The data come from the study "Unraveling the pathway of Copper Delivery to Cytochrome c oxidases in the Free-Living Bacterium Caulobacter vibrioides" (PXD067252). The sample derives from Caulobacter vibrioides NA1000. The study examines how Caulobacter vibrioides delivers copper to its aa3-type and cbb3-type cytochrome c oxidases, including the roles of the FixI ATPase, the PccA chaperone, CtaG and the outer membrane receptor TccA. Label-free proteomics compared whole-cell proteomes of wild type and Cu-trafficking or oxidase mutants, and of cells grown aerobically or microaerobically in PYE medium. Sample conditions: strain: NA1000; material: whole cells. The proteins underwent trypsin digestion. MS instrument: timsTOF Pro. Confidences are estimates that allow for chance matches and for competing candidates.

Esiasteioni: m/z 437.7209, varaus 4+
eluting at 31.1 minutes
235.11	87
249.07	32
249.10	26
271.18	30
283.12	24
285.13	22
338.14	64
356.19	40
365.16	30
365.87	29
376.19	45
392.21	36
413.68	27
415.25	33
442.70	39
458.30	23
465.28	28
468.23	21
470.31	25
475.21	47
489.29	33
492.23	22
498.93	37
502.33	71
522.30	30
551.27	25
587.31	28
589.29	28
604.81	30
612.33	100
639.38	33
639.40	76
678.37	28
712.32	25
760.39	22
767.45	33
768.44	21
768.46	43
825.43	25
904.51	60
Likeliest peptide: MDFLEHAHQHTLIR
Reliability: 90%
Not ruled out: nothing close
Modified residues: none
Calculated mass: 1746.8624 Da
Mass error: -4.5 ppm
Explained intensity: 32%
Bond coverage: 4 of 13
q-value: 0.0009
Protein: MCP-signal associated domain protein (CCNA_02976, A0A0H3CB44)
Protein positions: 1-14
Neutral mass: 1746.854 Da
Order taken from the database: M1-A7, T11-R14
Peak annotations: 271.18: y2-NH3 | 413.68: b7-H2O^2+ | 465.28: int HTLI | 475.21: int EHAH | 502.33: y4 | 612.33: y10-H2O^2+ | 639.40: y5 | 767.45: y6 | 904.51: y7